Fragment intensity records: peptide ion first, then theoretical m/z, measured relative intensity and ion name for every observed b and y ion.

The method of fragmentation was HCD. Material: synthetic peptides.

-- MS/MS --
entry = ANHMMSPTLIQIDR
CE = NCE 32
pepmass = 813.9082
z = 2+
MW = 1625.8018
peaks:
[175.119, 0.210] "y1"
[290.146, 0.030] "y2"
[323.146, 0.750] "b3"
[403.230, 0.030] "y3"
[454.187, 0.270] "b4"
[531.289, 0.090] "y4"
[585.227, 0.100] "b5"
[644.373, 0.060] "y5"
[672.259, 0.080] "b6"
[721.368, 0.200] "y12²⁺"
[757.457, 0.040] "y6"
[778.390, 0.020] "y13²⁺"
[858.504, 0.040] "y7"
[955.557, 0.650] "y8"
[983.444, 0.020] "b9"
[1042.589, 0.670] "y9"
[1096.528, 0.020] "b10"
[1173.630, 1.000] "y10"
[1304.670, 0.610] "y11"
[1441.729, 0.030] "y12"

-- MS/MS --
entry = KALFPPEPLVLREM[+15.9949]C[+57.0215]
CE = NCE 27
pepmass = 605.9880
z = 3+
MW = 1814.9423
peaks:
[179.048, 0.230] "y1"
[279.176, 0.130] "b5²⁺"
[313.223, 0.040] "b3"
[326.084, 0.040] "y2"
[327.702, 0.100] "b6²⁺"
[362.659, 0.020] "y5²⁺"
[392.224, 0.090] "b7²⁺"
[412.194, 0.090] "y6²⁺"
[440.750, 0.200] "b8²⁺"
[455.126, 0.020] "y3"
[460.292, 0.540] "b4"
[497.292, 0.100] "b9²⁺"
[517.262, 1.000] "y8²⁺"
[546.826, 0.050] "b10²⁺"
[557.345, 0.270] "b5"
[611.228, 0.240] "y4"
[654.397, 0.010] "b6"
[678.836, 0.210] "y11²⁺"
[681.419, 0.090] "b12²⁺"
[724.312, 0.610] "y5"
[745.940, 0.040] "b13²⁺"
[752.370, 0.010] "y12²⁺"
[783.440, 0.910] "b7"
[819.458, 0.110] "b14²⁺"
[823.380, 0.630] "y6"
[880.493, 0.020] "b8"
[936.464, 0.170] "y7"
[993.577, 0.190] "b9"
[1033.517, 0.330] "y8"
[1092.645, 0.050] "b10"
[1162.559, 0.020] "y9"

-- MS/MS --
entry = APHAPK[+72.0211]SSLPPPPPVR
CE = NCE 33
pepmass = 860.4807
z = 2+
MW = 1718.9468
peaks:
[169.097, 0.037] "b2"
[175.119, 0.064] "y1"
[306.156, 0.268] "b3"
[377.193, 0.356] "b4"
[468.293, 0.047] "y4"
[474.246, 0.014] "b5"
[480.287, 0.018] "y9²⁺"
[565.346, 0.051] "y5"
[662.398, 0.106] "y6"
[672.388, 0.100] "y12²⁺"
[707.906, 0.030] "y13²⁺"
[759.451, 0.617] "y7"
[776.436, 0.179] "y14²⁺"
[824.962, 0.021] "y15²⁺"
[848.426, 0.019] "b8"
[872.535, 0.045] "y8"
[959.567, 0.073] "y9"
[961.510, 0.052] "b9"
[1046.599, 0.130] "y10"
[1058.563, 0.018] "b10"
[1246.715, 0.056] "y11"
[1252.668, 0.017] "b12"
[1343.768, 1.000] "y12"
[1414.805, 0.227] "y13"
[1551.864, 0.051] "y14"

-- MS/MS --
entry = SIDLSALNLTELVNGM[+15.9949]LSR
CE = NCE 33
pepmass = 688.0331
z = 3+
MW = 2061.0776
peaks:
[175.119, 1.000] "y1"
[201.123, 0.711] "b2"
[316.150, 0.365] "b3"
[429.234, 0.272] "b4"
[516.266, 0.780] "b5"
[587.304, 0.612] "b6"
[700.388, 0.219] "b7"

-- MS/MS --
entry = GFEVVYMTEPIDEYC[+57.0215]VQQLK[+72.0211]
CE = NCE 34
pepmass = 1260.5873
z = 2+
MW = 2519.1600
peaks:
[205.097, 0.784] "b2"
[334.140, 1.000] "b3"
[433.208, 0.744] "b4"
[532.277, 0.204] "b5"